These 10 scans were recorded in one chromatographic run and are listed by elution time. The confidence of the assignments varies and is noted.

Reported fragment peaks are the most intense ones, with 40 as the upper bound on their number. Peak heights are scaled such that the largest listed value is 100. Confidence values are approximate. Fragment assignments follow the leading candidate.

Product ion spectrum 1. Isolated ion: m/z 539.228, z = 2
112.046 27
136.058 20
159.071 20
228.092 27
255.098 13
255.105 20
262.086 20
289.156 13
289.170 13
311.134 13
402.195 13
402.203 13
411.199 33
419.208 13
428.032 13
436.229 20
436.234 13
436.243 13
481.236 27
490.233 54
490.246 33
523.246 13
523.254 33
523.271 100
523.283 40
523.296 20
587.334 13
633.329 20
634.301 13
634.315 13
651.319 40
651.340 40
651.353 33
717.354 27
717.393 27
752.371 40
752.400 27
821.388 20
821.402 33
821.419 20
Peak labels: 436.23: y3 +FNR, 523.25: y4 +S, 651.32: y5 +Q, 752.37: y6 +T, 419.21: y3-NH3, 634.30: y5-NH3, 821.39: y7-H3PO4, 411.20: y7-H3PO4²⁺, 490.23: p-H3PO4²⁺
Putative IDs:
1. TGS[Phospho]TQSFNR | 0.80
2. T[Phospho]GSTQSFNR | 0.15
Protein: RNA helicase (CHLRE_03g158750v5, A0A2K3DW82)
Species: Chlamydomonas reinhardtii
Neutral mass: 1076.441 Da

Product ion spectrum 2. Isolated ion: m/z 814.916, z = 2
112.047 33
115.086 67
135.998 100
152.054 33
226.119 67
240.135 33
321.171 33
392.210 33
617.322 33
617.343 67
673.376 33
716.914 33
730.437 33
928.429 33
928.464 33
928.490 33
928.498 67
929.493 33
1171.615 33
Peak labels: 321.17: y3 +SSK, 392.21: y4 +A, 617.32: y7 +PGA, 928.46: y10 +PDV, 240.14: b2-H2O
Putative IDs:
1. EKEASGVPDVPGAASSK | 0.90
Chemical formula: C68H113N19O27
Matched intensity: 20%
Bonds covered: 4 of 16
Neutral mass: 1627.817 Da

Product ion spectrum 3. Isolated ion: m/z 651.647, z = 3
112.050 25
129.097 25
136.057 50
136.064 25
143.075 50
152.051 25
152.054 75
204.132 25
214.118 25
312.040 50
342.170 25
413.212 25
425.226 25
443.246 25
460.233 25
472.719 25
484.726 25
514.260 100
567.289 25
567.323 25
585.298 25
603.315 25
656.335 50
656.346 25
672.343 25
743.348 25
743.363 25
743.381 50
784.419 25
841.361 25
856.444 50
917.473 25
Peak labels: 204.13: y2 +GK, 603.32: y6, 214.12: b3 +AAA, 514.26: b7, 585.30: b8 +A, 656.34: b9 +A, 743.36: y8-H3PO4, 856.44: y9-H3PO4, 567.29: b8-H2O
Putative IDs:
1. AAATGAAAAAGSQLAS[Phospho]AQEAGK | 0.90
Chemical formula: C76H130N25O33P
Matched intensity: 33%
Bonds covered: 6 of 21
Protein: Uncharacterized protein (CHLRE_06g263250v5, A0A2K3DMT2)
Species: Chlamydomonas reinhardtii
Neutral mass: 1951.919 Da

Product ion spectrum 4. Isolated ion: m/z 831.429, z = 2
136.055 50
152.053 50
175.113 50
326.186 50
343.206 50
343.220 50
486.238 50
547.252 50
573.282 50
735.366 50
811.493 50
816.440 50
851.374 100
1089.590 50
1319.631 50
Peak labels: 343.21: y3 +PAR, 811.49: y8, 1089.59: y10 +YD, 573.28: b7, 851.37: b9 +YD, 1319.63: b14, 326.19: y3-NH3, 735.37: b16-H2O²⁺
Putative IDs:
1. GRGGSTGYDNAVALPAR | 0.60
2. another sequence or form | 0.40
Neutral mass: 1660.843 Da

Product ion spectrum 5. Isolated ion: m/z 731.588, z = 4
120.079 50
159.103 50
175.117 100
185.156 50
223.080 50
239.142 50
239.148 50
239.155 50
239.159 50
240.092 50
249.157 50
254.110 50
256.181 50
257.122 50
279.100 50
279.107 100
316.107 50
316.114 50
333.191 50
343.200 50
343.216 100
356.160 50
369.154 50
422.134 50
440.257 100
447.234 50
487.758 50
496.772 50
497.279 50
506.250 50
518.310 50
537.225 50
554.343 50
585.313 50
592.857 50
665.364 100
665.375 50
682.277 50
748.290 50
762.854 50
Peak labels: 175.12: y1 +R, 256.18: b2 +VR, 440.26: b4 +PS, 665.38: b6 +PQ, 333.19: b6²⁺, 496.77: b9²⁺ +QQA, 239.15: b2-NH3, 120.08: b2-NH3²⁺, 487.76: b9-H2O²⁺, 316.11: internal DEA
Putative IDs:
1. VRPSPQQQAVLYDEAAAGGS[Phospho]HGNS[Phospho]PAR | 0.35
2. VRPSPQQQAVLY[Phospho]DEAAAGGSHGNS[Phospho]PAR | 0.10
3. VRPS[Phospho]PQQQAVLY[Phospho]DEAAAGGSHGNSPAR | 0.05
4. another sequence or form | 0.50
Neutral mass: 2922.323 Da

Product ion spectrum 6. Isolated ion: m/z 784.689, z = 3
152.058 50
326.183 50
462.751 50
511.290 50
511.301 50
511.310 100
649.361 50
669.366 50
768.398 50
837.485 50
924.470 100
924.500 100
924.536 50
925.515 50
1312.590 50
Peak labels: 511.30: y5, 669.37: y7 +SA, 924.50: y10 +PAS, 462.75: y10²⁺, 326.18: y3-NH3
Putative IDs:
1. [Gln->pyro-Glu]-QELES[Phospho]LRSSS[Phospho]PAPASSAPAPAR | 0.20
2. [Gln->pyro-Glu]-QELESLRSS[Phospho]S[Phospho]PAPASSAPAPAR | 0.15
3. [Gln->pyro-Glu]-QELESLRS[Phospho]SS[Phospho]PAPASSAPAPAR | 0.10
4. [Gln->pyro-Glu]-QELES[Phospho]LRSS[Phospho]SPAPASSAPAPAR | 0.05
5. another sequence or form | 0.50
Neutral mass: 2351.045 Da

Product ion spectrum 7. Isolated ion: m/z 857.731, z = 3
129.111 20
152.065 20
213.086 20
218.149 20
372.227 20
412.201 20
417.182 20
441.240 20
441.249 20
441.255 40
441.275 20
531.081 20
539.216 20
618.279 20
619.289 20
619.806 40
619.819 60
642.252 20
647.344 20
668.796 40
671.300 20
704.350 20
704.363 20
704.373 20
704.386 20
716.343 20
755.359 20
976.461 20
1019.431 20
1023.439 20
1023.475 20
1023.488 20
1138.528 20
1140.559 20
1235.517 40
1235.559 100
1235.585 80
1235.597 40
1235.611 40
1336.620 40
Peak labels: 218.15: y2 +AK, 647.34: y7, 704.36: y8 +G, 1023.48: y11 +GFD, 1235.56: y13 +PD, 618.28: y13²⁺, 1336.62: b11, 668.80: b11²⁺, 441.26: b4-H3PO4, 619.81: b11-H3PO4²⁺
Putative IDs:
1. S[Phospho]RKSPPPDEYVPDGFDGAASAEAK | 0.60
2. SRKS[Phospho]PPPDEYVPDGFDGAASAEAK | 0.20
3. SRKSPPPDEY[Phospho]VPDGFDGAASAEAK | 0.05
Protein: Uncharacterized protein (CHLRE_07g341650v5, A8ITP7)
Species: Chlamydomonas reinhardtii
Neutral mass: 2570.171 Da

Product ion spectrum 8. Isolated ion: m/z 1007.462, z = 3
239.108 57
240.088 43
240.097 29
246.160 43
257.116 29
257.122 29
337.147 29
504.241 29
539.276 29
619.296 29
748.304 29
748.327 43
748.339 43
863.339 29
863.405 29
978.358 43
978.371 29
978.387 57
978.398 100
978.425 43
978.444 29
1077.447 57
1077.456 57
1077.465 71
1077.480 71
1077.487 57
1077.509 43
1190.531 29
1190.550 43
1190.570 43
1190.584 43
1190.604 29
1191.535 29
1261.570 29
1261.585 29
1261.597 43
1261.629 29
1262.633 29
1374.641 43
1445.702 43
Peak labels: 246.16: y2 +AR, 504.24: y4 +EE, 748.30: y6 +ED, 863.34: y7 +D, 978.37: y8 +D, 1077.45: y9 +V, 1190.53: y10 +L, 1261.57: y11 +A, 1374.64: y12 +L, 1445.70: y13 +A, 257.12: b2 +QQ, 240.10: b2-NH3, 337.15: b3-NH3
Putative IDs:
1. QQPAGDKS[Phospho]PEEADAAALALVDDEDEEAR | 0.90
Chemical formula: C120H191N34O55P
Matched intensity: 27%
Bonds covered: 11 of 27
Protein: non-specific serine/threonine protein kinase (CHLRE_06g248850v5, A0A2K3DLV0)
Species: Chlamydomonas reinhardtii
Neutral mass: 3019.364 Da

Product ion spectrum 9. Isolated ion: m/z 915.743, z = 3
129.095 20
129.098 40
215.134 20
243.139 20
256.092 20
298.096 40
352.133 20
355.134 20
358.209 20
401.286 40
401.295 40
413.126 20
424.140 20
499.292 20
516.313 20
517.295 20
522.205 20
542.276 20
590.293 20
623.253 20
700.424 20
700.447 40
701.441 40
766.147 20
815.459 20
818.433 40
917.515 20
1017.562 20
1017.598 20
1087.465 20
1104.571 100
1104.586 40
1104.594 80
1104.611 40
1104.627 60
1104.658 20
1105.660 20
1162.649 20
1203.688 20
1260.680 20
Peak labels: 401.29: y3 +LLR, 516.31: y4 +D, 815.46: y7 +DAL, 1017.56: y9 +TT, 1104.59: y10 +S, 1260.68: y12 +GV, 499.29: y4-NH3
Putative IDs:
1. S[Phospho]KESNEDEGEGEGGGVSTTDALDLLR | 0.65
2. SKES[Phospho]NEDEGEGEGGGVSTTDALDLLR | 0.25
Protein: protein-serine/threonine phosphatase (CHLRE_09g410600v5, A8J4N7)
Species: Chlamydomonas reinhardtii
Neutral mass: 2744.207 Da

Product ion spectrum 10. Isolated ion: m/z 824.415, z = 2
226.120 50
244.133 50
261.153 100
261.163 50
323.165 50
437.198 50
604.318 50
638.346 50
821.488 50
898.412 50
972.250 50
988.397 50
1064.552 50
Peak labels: 261.15: y2 +NK, 1064.55: y9, 437.20: b4, 898.41: b8, 244.13: y2-NH3
Putative IDs:
1. [Gln->pyro-Glu]-QPVEFDQAINYVNK | 0.90
Chemical formula: C75H110N18O24
Matched intensity: 43%
Bonds covered: 4 of 13
Protein: Histone deacetylase interacting domain-containing protein (CHLRE_03g180800v5, A0A2K3DXQ9)
Species: Chlamydomonas reinhardtii
Neutral mass: 1646.815 Da

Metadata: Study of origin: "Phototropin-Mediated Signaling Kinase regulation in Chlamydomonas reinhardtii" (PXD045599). The sample comes from Chlamydomonas reinhardtii. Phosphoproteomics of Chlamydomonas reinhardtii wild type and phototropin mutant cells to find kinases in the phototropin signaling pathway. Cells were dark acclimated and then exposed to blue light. The proteins underwent trypsin digestion. What were the spectra measured on? TripleTOF 5600.